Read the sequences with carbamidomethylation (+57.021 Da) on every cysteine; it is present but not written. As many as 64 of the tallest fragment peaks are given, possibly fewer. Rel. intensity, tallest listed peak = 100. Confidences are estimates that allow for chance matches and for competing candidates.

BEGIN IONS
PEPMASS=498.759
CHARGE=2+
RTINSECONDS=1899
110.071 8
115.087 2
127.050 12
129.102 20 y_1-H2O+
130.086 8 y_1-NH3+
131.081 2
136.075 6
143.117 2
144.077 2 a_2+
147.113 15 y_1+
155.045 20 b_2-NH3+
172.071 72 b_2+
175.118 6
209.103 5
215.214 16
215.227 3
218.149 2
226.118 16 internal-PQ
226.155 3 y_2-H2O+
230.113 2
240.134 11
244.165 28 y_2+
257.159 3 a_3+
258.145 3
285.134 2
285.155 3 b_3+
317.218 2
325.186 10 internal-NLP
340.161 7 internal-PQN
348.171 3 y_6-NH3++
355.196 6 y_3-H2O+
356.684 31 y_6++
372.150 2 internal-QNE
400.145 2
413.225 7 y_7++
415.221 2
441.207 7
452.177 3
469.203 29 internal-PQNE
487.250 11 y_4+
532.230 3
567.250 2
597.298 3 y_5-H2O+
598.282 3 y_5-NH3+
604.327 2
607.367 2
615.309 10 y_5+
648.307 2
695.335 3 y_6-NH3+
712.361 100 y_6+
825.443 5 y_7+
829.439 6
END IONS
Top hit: GNLPQNEPK, probability 99%
Modified residues: none
Calculated mass: 995.5036 Da
Explained intensity: 78%
Bond coverage: 6 of 8
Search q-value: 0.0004
Protein match: Isoleucine--tRNA ligase (ileS, B9L8Z9)
Residues: 18-26
Observed mass: 995.503 Da
Stretches of unproven order: G1-N2, N6-E7

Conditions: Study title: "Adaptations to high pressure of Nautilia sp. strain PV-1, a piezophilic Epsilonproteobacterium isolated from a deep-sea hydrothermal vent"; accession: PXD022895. The sample analysed here came from Nautilia sp. PV-1. Conditions of this sample: strain: PV-1; material: cells; genome: NZ_CP026530. Cleavage enzyme: trypsin. Measurements were performed with Q Exactive HF as the instrument.